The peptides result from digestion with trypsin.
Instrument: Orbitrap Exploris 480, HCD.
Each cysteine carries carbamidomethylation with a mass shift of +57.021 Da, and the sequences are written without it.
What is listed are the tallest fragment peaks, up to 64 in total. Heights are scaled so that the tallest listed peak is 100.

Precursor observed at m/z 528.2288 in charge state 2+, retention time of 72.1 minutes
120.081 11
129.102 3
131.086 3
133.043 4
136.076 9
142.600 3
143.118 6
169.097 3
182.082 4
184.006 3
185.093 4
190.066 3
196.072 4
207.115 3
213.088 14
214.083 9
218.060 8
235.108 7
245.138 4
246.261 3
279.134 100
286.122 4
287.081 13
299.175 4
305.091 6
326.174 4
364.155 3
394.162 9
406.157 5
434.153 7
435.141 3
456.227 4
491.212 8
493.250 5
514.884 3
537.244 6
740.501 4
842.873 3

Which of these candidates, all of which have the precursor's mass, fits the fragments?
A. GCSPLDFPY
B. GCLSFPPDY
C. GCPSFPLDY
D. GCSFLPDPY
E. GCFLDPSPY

Candidate D, GCSFLPDPY.

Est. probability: 99%
Labelled peaks:
y1: 182.08
y2: 279.13
y3: 394.16
y4: 491.21
b2: 218.06
b3: 305.09
b3-18: 287.08
b4-18: 434.15
a2: 190.07
int(PD-28): 185.09
int(PD): 213.09
int(SF): 235.11
int(LPD): 326.17
immonium F: 120.08
immonium C(cam): 133.04
immonium Y: 136.08